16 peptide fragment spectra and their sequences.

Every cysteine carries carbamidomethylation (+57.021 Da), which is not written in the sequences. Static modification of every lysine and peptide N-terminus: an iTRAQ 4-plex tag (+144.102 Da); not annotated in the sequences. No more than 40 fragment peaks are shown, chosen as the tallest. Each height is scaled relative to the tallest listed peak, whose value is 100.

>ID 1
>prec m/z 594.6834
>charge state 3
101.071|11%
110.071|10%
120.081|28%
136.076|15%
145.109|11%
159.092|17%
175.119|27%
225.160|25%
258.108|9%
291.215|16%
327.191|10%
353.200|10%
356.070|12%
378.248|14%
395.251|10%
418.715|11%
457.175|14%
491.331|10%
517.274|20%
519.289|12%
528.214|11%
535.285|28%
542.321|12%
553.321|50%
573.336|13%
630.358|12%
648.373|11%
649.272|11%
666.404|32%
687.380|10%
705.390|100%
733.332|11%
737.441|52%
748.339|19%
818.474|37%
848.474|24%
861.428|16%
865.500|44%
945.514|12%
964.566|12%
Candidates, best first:
1. STTTIGLVQALGAHLR (confidence 0.99)
Mods: only the fixed ones
Interpreted peaks:
- b6, 705.390
- y7, 737.441
- y5, 553.321
- y8, 865.500
- b7, 818.474
- y6, 666.404
- b4, 535.285
- y1, 175.119
- y8-NH3, 848.474
- b4-H2O, 517.274
- b5-H2O, 630.358
- y9, 964.566
- cleaved tag, 145.109
- b5, 648.373
- imm(Q), 101.071
- b6-H2O, 687.380
- imm(H), 110.071

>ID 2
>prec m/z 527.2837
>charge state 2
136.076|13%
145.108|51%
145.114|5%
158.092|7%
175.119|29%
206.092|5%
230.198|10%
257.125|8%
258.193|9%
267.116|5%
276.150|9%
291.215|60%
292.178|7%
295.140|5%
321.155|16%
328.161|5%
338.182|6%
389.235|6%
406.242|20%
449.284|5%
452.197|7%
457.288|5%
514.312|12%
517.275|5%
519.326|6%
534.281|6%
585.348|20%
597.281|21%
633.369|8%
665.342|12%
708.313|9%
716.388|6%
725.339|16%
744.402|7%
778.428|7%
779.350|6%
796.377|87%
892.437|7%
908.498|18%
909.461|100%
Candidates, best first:
1. IAQGAMYR (confidence 0.99)
Mods: only the fixed ones
Interpreted peaks:
- y7, 796.377
- cleaved tag, 145.108
- y1, 175.119
- y5, 597.281
- b5, 585.348
- y6, 725.339
- y2-NH3, 321.155
- imm(Y), 136.076
- b4, 514.312
- a1, 230.198
- y6-NH3, 708.313
- b1, 258.193
- int(AQG), 257.125
- y3-NH3, 452.197
- y1-NH3, 158.092
- b6, 716.388
- y2, 338.182
- y7-NH3, 779.350
- int(AQGA), 328.161
- b3, 457.288

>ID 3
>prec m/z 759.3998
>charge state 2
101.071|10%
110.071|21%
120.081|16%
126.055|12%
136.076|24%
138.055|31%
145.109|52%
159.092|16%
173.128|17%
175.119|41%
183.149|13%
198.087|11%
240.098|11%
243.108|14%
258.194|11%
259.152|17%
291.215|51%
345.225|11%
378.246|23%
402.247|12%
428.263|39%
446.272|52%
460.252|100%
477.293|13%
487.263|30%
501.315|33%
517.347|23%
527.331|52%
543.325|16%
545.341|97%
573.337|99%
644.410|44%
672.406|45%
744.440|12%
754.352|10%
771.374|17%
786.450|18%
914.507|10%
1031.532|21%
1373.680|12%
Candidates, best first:
1. NIDLFPQNQER (confidence 0.90)
Mods: only the fixed ones
Interpreted peaks:
- cleaved tag, 145.109
- y1, 175.119
- b3, 487.263
- y8, 1031.532
- y6, 771.374
- b1, 259.152
- imm(F), 120.081
- imm(Q), 101.071
- y6-NH3, 754.352

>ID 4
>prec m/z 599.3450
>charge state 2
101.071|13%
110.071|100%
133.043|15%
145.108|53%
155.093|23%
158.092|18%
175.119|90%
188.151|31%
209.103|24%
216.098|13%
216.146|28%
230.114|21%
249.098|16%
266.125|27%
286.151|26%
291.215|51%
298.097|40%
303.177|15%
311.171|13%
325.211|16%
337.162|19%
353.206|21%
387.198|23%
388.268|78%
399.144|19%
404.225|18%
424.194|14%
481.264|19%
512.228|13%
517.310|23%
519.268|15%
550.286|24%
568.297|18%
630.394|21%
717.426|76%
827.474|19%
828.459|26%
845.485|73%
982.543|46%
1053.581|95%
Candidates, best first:
1. AHQSILTQR (confidence 0.99)
Mods: only the fixed ones
Interpreted peaks:
- imm(H), 110.071
- y1, 175.119
- y6, 717.426
- y7, 845.485
- cleaved tag, 145.108
- y8, 982.543
- a1, 188.151
- b1, 216.146
- int(HQ), 266.125
- y2-NH3, 286.151
- y7-NH3, 828.459
- b4-H2O, 550.286
- y4, 517.310
- y3-NH3, 387.198
- int(TQ), 230.114
- y5, 630.394
- b2, 353.206
- y7-H2O, 827.474
- b3, 481.264
- y3, 404.225
- b4, 568.297
- y1-NH3, 158.092
- a2, 325.211
- y2, 303.177
- imm(Q), 101.071
- int(QS), 216.098

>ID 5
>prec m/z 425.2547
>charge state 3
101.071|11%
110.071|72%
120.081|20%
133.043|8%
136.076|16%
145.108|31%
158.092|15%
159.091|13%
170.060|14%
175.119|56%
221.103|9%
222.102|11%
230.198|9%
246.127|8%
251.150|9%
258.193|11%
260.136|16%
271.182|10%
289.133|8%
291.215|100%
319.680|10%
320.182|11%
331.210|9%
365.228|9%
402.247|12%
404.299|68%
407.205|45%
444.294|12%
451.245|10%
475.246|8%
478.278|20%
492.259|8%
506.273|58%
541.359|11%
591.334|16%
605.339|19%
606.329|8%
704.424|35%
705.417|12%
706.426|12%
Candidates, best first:
1. DFVVQHLK (confidence 0.99)
Mods: only the fixed ones
Interpreted peaks:
- y1, 291.215
- imm(H), 110.071
- y2, 404.299
- b3, 506.273
- b2, 407.205
- cleaved tag, 145.108
- a3, 478.278
- imm(F), 120.081
- b4, 605.339
- b1, 260.136
- y3, 541.359
- imm(Q), 101.071
- y3++, 271.182
- int(HL), 251.150

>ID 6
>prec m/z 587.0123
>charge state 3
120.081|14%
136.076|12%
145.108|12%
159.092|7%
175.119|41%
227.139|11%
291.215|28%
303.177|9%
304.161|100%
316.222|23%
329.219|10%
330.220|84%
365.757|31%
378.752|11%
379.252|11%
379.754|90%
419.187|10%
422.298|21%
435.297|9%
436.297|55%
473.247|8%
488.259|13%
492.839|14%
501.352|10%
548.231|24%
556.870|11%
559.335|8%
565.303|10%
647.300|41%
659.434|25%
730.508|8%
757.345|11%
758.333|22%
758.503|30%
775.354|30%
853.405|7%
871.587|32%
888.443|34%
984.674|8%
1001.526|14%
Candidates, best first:
1. LKEVLLQVEDER (confidence 0.99)
Mods: only the fixed ones
Interpreted peaks:
- y2, 304.161
- b4++, 379.754
- b3++, 330.220
- b5++, 436.297
- y1, 175.119
- y5, 647.300
- y7, 888.443
- b5, 871.587
- b4, 758.503
- y6, 775.354
- b3, 659.434
- y4, 548.231
- y6-NH3, 758.333
- y8, 1001.526
- b6++, 492.839
- cleaved tag, 145.108
- y6-H2O, 757.345
- b7++, 556.870
- y3, 419.187
- a4, 730.508
- b6, 984.674

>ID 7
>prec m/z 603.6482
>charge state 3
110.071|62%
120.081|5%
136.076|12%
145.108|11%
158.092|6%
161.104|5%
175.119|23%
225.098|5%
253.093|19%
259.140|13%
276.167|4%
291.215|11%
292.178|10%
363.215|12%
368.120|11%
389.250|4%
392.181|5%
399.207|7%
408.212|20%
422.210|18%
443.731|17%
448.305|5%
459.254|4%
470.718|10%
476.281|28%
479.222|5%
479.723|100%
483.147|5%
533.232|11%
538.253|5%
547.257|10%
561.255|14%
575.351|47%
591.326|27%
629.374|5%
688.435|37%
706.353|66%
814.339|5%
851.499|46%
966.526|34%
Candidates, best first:
1. FAIDDHDYLVSLTR (confidence 0.99)
Mods: only the fixed ones
Interpreted peaks:
- b7++, 479.723
- b5, 706.353
- imm(H), 110.071
- y5, 575.351
- y7, 851.499
- y6, 688.435
- y8, 966.526
- y4, 476.281
- b4, 591.326
- y1, 175.119
- int(DH), 253.093
- b6++, 422.210
- b8++, 561.255
- y2-NH3, 259.140
- b2, 363.215
- imm(Y), 136.076
- cleaved tag, 145.108
- int(DDH), 368.120
- b1, 292.178
- b7-H2O++, 470.718
- y1-NH3, 158.092
- imm(F), 120.081
- a3, 448.305
- int(DDHD), 483.147
- int(DH-CO), 225.098
- int(DYL), 392.181
- y4-NH3, 459.254
- y2, 276.167
- y3, 389.250

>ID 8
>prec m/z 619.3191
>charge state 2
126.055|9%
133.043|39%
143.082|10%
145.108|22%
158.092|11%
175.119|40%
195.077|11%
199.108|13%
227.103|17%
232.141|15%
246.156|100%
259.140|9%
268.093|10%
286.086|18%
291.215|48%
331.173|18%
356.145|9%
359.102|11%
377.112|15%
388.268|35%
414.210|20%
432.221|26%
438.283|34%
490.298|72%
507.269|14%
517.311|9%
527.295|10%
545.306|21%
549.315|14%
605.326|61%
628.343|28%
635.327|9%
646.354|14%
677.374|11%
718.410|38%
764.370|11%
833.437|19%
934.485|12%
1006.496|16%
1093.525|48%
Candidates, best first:
1. SFQQELDAR (confidence 0.99)
Mods: only the fixed ones
Interpreted peaks:
- y2, 246.156
- y1, 175.119
- cleaved tag, 145.108
- y8, 1006.496
- b1, 232.141
- b3, 507.269
- y1-NH3, 158.092
- b5, 764.370
- b4, 635.327

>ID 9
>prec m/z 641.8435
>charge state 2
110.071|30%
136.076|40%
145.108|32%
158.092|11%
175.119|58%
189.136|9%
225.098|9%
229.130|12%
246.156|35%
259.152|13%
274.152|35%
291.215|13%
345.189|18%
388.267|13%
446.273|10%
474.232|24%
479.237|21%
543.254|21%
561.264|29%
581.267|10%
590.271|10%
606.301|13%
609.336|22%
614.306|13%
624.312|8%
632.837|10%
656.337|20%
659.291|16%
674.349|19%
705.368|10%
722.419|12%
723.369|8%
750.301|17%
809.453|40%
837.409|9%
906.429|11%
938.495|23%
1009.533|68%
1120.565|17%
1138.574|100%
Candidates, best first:
1. EAESIYSLAR (confidence 0.99)
Mods: only the fixed ones
Interpreted peaks:
- y9, 1009.533
- y1, 175.119
- imm(Y), 136.076
- y7, 809.453
- b1, 274.152
- y2, 246.156
- cleaved tag, 145.108
- b4, 561.264
- b3, 474.232
- y8, 938.495
- y5, 609.336
- b4-H2O, 543.254
- b5-H2O, 656.337
- b5, 674.349
- b2, 345.189
- y2-NH3, 229.130
- y6, 722.419
- y1-NH3, 158.092
- b7-H2O, 906.429
- y4, 446.273
- precursor-H2O++, 632.837
- b6, 837.409

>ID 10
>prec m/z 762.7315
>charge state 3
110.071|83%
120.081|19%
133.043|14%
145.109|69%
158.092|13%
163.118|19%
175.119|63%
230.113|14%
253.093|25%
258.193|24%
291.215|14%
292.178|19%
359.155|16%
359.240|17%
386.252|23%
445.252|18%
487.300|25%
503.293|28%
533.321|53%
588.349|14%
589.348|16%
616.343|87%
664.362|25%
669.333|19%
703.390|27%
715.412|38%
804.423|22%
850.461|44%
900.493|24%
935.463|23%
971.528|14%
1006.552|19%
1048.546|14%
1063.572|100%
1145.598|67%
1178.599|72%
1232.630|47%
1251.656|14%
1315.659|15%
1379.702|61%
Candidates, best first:
1. ITQEVQGAHDGGVFALCALR (confidence 0.99)
Mods: only the fixed ones
Interpreted peaks:
- y10, 1063.572
- b4, 616.343
- imm(H), 110.071
- y11, 1178.599
- cleaved tag, 145.109
- y1, 175.119
- y7, 850.461
- b5, 715.412
- y6, 703.390
- int(HD), 253.093
- b3, 487.300
- b1, 258.193
- b7, 900.493
- imm(F), 120.081
- b12++, 669.333
- y9, 1006.552
- b2, 359.240
- int(TQE), 359.155
- y12, 1315.659
- int(TQ), 230.113
- a4, 588.349
- b8, 971.528
- imm(C(cam)), 133.043
- y1-NH3, 158.092

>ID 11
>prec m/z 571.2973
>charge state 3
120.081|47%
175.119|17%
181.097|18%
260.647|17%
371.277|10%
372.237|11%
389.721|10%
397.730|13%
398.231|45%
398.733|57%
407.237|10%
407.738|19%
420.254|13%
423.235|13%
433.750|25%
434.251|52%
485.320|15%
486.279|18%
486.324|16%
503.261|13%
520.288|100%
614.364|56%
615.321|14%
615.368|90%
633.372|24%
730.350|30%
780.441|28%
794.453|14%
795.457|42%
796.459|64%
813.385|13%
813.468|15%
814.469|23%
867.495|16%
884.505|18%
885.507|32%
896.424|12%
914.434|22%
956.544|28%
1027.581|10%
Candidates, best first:
1. NLNEDTTFLPFTR (confidence 0.99)
Mods: only the fixed ones
Interpreted peaks:
- y4, 520.288
- imm(F), 120.081
- b5, 730.350
- y6, 780.441
- y5, 633.372
- b7-H2O, 914.434
- b3, 486.279
- y4++, 260.647
- y1, 175.119
- b4, 615.321
- y4-NH3, 503.261
- y3, 423.235
- b6-H2O, 813.385
- b2, 372.237

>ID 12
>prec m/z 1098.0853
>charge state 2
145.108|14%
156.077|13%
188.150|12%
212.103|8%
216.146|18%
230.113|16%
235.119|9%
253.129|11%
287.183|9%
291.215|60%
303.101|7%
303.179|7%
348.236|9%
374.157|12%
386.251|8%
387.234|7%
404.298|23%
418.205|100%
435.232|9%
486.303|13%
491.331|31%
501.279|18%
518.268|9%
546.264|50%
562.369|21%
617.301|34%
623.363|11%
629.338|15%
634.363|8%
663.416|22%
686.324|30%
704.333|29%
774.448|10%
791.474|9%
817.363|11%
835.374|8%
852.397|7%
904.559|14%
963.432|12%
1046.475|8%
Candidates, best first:
1. ASDQASMQTQVLQTASLK (confidence 0.99)
Mods: only the fixed ones
Interpreted peaks:
- b3, 418.205
- y1, 291.215
- b4, 546.264
- b5, 617.301
- y3, 491.331
- b6-H2O, 686.324
- b6, 704.333
- y2, 404.298
- y5, 663.416
- y4, 562.369
- b1, 216.146
- int(QT), 230.113
- cleaved tag, 145.108
- y7, 904.559
- a1, 188.150
- b8, 963.432
- b7-H2O, 817.363
- y6-NH3, 774.448
- a4, 518.268
- y6, 791.474
- b7, 835.374
- int(QT-H2O), 212.103
- b9-H2O, 1046.475
- b2, 303.179

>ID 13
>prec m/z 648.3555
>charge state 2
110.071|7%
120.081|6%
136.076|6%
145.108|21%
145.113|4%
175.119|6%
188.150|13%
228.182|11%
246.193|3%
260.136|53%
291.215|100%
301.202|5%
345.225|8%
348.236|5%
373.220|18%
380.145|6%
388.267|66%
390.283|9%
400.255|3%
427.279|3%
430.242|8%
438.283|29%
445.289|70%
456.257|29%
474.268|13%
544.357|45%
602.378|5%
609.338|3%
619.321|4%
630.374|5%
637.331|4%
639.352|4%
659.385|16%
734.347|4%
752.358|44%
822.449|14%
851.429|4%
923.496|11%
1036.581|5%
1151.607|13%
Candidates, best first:
1. DLTYDVGPK (confidence 0.99)
Mods: only the fixed ones
Interpreted peaks:
- y1, 291.215
- y3, 445.289
- y2, 388.267
- b1, 260.136
- y4, 544.357
- b5, 752.358
- b3-H2O, 456.257
- cleaved tag, 145.108
- b2, 373.220
- y5, 659.385
- y6, 822.449
- b3, 474.268
- y7, 923.496
- a2, 345.225
- imm(Y), 136.076
- int(TYD), 380.145
- y8, 1036.581
- b4, 637.331
- b4-H2O, 619.321
- b5-H2O, 734.347
- precursor-H2O++, 639.352
- b6, 851.429
- y3-H2O, 427.279
- a4, 609.338

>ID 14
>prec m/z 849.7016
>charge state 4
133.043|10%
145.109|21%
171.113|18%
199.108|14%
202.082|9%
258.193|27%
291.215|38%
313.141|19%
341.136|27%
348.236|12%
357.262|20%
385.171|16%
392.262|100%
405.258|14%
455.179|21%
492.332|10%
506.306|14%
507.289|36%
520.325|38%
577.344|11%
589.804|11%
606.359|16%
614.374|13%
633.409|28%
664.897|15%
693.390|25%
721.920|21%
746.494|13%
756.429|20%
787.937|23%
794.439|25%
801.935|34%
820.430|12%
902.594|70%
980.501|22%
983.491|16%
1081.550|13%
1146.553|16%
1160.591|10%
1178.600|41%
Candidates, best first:
1. LVYLLRPPMTNCISNSTLPTGETSVDTK (confidence 0.99)
Mods: only the fixed ones
Interpreted peaks:
- y2, 392.262
- b6, 902.594
- y10, 1178.600
- y1, 291.215
- b3, 520.325
- y3, 507.289
- b12++, 801.935
- b4, 633.409
- b1, 258.193
- y6, 794.439
- y5, 693.390
- y8, 980.501
- b11++, 721.920
- cleaved tag, 145.109
- b2, 357.262
- int(PT-CO), 171.113
- int(PTGE), 385.171
- y4, 606.359
- b10++, 664.897
- int(PT), 199.108
- y9, 1081.550
- b9++, 614.374
- b5, 746.494
- y10++, 589.804
- y10-H2O, 1160.591
- a3, 492.332
- imm(C(cam)), 133.043
- int(SN), 202.082

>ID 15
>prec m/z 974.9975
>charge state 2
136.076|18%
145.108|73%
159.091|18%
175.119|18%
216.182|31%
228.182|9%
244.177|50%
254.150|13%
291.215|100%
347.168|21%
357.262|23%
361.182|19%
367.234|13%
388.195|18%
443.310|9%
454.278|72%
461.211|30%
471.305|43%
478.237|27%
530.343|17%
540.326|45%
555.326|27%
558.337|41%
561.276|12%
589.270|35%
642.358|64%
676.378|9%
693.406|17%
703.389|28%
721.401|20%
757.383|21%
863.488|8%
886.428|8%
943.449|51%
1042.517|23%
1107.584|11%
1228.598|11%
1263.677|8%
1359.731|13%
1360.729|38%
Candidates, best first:
1. VLNSYWVGEDSTYK (confidence 0.99)
Mods: only the fixed ones
Interpreted peaks:
- y1, 291.215
- cleaved tag, 145.108
- y2, 454.278
- y4, 642.358
- y7, 943.449
- b1, 244.177
- b4-H2O, 540.326
- b3, 471.305
- b4, 558.337
- a1, 216.182
- b5-H2O, 703.389
- y3, 555.326
- y8, 1042.517
- b2, 357.262
- y5, 757.383
- b5, 721.401
- imm(W), 159.091
- imm(Y), 136.076
- a5, 693.406
- a4, 530.343
- y9, 1228.598
- a3, 443.310
- y6, 886.428

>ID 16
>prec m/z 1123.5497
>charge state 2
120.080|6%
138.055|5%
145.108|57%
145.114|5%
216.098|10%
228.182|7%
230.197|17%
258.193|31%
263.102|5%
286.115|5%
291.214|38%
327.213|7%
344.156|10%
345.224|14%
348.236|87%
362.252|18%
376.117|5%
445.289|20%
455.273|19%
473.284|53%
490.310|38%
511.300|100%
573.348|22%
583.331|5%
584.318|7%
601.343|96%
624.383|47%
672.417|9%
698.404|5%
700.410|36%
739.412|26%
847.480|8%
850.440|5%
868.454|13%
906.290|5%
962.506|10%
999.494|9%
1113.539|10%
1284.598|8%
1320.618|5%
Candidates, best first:
1. ISQQVFDGNNMEDIYGK (confidence 0.99)
Mods: only the fixed ones
Interpreted peaks:
- y3, 511.300
- b4, 601.343
- y2, 348.236
- cleaved tag, 145.108
- b3, 473.284
- y4, 624.383
- y1, 291.214
- b5, 700.410
- b1, 258.193
- y5, 739.412
- a4, 573.348
- a3, 445.289
- b3-H2O, 455.273
- a1, 230.197
- b2, 345.224
- y6, 868.454
- int(SQ), 216.098
- int(SQQ), 344.156
- y8, 1113.539
- b7, 962.506
- y7, 999.494
- a5, 672.417
- y10, 1284.598
- b6, 847.480
- b4-NH3, 584.318
- b2-H2O, 327.213
- imm(F), 120.080
- y6-H2O, 850.440
- int(FD), 263.102
- int(MED), 376.117
- int(GNN), 286.115
- b4-H2O, 583.331

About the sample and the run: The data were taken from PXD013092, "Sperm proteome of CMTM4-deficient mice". The biological source of the sample is Mus musculus. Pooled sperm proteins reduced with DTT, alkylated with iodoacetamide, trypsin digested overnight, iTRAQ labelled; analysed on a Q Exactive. Experimental condition: material: sperm; itraq mix: Cmtm4 knockout and wild type. Protein cleavage by trypsin. The peptides were measured on Q Exactive.